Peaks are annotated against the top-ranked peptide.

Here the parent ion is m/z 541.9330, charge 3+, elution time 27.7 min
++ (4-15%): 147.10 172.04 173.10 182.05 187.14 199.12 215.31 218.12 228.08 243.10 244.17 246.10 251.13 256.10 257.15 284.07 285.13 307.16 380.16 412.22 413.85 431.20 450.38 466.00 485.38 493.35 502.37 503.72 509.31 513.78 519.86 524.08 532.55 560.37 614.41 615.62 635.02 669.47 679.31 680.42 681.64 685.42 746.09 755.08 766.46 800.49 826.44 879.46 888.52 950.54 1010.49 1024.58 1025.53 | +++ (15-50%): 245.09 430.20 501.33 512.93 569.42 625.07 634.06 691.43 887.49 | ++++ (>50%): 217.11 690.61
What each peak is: 147.10: y1 | 217.11: a2 | 245.09: b2 | 251.13: y5^2+ | 412.22: y4-18 | 430.20: y4 | 431.20: y4 13C | 501.33: y5 | 502.37: y5 13C | 503.72: y14^3+ or y10-18^2+ | 512.93: y10^2+ | 560.37: y11-18^2+ | 569.42: y11^2+ | 614.41: y6 | 625.07: y12-18^2+ | 634.06: y12^2+ | 681.64: y13-18^2+ | 685.42: y7 | 690.61: y13^2+ | 755.08: y14^2+ | 800.49: y8 | 887.49: y9 | 888.52: y9 13C | 1010.49: b9 | 1024.58: y10
Shortlist:
- DELEIHSDAIAPGEK, 99%
Modifications: none
Precursor mass error: -1.0 ppm
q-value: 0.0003
Taxon: Ruminiclostridium cellulolyticum
Measured neutral mass: 1622.777 Da

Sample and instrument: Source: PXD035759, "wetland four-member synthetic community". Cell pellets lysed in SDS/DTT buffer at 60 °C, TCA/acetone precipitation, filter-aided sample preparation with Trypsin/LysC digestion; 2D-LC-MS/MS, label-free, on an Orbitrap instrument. Recorded for this sample: organism: Ruminiclostridium cellulolyticum + Desulfovibrio vulgaris + Methanospirillum hungatei + Methanosaeta concilii; strain: H10 + Hildenborough + JF-1 + GP6; material: cells (quad-culture cell pellet); medium: modified VM medium with 10 g/L cellulose. Proteins were subjected to digestion with trypsin. Fragmentation was carried out by HCD, with LTQ Orbitrap Elite as the instrument. Low-resolution MS/MS; allow 0.5 m/z on fragment masses.